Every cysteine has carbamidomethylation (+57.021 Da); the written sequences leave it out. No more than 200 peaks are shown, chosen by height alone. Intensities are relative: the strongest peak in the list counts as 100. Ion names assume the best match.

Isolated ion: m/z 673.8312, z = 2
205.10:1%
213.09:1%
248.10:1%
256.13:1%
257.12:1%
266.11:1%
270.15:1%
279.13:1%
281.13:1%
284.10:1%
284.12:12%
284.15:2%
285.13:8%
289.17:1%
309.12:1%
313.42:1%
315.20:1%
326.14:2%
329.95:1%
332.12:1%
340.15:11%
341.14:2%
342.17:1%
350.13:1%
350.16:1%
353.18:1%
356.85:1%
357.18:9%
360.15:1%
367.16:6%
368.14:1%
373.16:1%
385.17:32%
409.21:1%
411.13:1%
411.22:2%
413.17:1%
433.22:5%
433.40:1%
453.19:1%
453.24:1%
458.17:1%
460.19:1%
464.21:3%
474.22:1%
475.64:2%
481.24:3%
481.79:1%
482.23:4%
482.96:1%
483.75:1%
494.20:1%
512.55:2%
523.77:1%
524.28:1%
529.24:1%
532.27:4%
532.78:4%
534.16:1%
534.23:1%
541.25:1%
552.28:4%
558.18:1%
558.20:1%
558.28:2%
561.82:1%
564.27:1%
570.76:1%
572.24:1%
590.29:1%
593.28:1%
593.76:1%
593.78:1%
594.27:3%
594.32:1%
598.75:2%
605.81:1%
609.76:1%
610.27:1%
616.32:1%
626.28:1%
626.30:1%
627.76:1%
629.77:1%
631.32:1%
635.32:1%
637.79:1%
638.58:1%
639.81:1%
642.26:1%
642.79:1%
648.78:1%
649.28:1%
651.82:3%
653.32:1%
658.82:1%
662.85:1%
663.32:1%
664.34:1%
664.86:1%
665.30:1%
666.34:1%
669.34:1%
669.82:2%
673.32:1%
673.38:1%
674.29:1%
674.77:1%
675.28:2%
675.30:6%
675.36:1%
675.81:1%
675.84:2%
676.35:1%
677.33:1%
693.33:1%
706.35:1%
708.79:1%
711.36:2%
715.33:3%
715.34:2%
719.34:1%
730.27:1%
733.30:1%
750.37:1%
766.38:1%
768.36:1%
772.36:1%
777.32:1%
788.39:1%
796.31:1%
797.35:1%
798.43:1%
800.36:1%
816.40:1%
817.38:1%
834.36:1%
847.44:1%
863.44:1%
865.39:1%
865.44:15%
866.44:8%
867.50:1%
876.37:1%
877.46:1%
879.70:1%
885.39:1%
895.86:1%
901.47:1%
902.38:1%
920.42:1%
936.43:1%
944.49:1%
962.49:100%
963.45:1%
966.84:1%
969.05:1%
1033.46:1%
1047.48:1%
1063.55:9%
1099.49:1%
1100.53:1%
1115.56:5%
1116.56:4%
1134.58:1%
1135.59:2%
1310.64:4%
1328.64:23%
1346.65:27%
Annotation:
| m/z | ion |
|---|---|
| 962.49 | y9 |
| 385.17 | b4 |
| 1346.65 | prec |
| 865.44 | y8 |
| 284.12 | b3 |
| 1063.55 | y10 |
| 357.18 | a4 |
| 866.44 | y8+i |
| 367.16 | b4-H2O |
| 433.22 | y8^2 |
| 482.23 | b5 |
| 552.28 | int PPTGQA |
| 532.27 | y10^2 |
| 532.78 | y10^2+i |
| 481.24 | int PPTGQ |
| 464.21 | b5-H2O |
| 411.22 | y3 |
| 256.13 | a3 |
| 257.12 | int GQA |
| 266.11 | b3-H2O |
| 616.32 | y12^2 |
| 847.44 | y8-H2O |
| 750.37 | y7-H2O |
| 1099.49 | b11 |
| 353.18 | int PPTG |
| 719.34 | b8-H2O |
| 1134.58 | y11 |
| 944.49 | y9-H2O |
| 213.09 | b2 |
| 936.43 | b10 |
Proposed sequence: DPATPPTGQAYTK (strong, 90%)
Formula: C59H91N15O21; Calculated mass: 1345.6514 Da; Precursor error: -2.6 ppm; Matched intensity: 57%; Cleavages seen: 7 of 12; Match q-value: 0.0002; Source protein: Outer membrane autotransporter barrel domain protein (Amuc_0687, B2UPY9); Location: 179-191; Neutral mass: 1345.648 Da; Order taken from the database: P6-A10, T12-K13

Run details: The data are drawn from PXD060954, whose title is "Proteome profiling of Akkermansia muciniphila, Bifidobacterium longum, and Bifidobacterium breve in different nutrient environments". The sample is from Akkermansia muciniphila ATCC BAA-835. Recorded for this sample: strain: ATCC BAA-835; treatment: monoculture; medium: BHI base medium; material: cell pellet; time: 24 h. Protein digestion was performed with trypsin. Mass spectrometer: timsTOF Pro.